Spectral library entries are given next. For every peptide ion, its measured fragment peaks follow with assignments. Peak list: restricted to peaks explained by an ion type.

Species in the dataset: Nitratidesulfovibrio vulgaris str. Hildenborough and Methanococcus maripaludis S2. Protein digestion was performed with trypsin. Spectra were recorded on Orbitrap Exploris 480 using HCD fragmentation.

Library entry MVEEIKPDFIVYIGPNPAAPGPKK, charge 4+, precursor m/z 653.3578
104.053,31 (immonium M)
120.081,25 (immonium F)
129.102,40 (y_1-H2O)
136.076,94 (immonium Y)
147.113,10 (y_1)
155.082,7 (internal GP)
169.097,8 (internal PA)
203.122,100 (a_2)
212.104,32 (internal PN)
215.140,9 (internal EI-CO)
231.117,34 (b_2)
235.144,15 (internal VY-CO)
243.134,8 (internal EI)
263.140,12 (internal VY)
269.125,14 (internal GPN)
334.176,7 (internal YIG)
360.157,14 (b_3)
380.232,9 (internal PGPK)
383.236,22 (y_8^2)
473.241,11 (internal PDFI)
488.252,10 (internal KPDF)
488.783,28 (y_10^2)
489.202,10 (b_4)
508.780,8 (y_11-NH3^2)
517.293,57 (y_11^2)
526.336,67 (y_5)
573.835,19 (y_12^2)
597.375,24 (y_6)
602.289,17 (b_5)
651.347,9 (b_11^2)
655.368,21 (y_13^2)
668.417,11 (y_7)
704.903,9 (y_14^2)
730.376,12 (b_6)
765.464,90 (y_8)
976.560,33 (y_10)
1016.560,9 (y_11-NH3)
1033.582,58 (y_11)
1089.530,26 (b_9)
1146.666,13 (y_12)
1202.616,24 (b_10)
1301.685,21 (b_11)
Conf.: very high

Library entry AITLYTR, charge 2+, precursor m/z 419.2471
157.134,53 (a_2)
175.120,25 (y_1)
185.129,17 (b_2)
410.240,5 (prec-H2O^2)
439.230,28 (y_3)
552.316,19 (y_4)
653.364,100 (y_5)
Conf.: high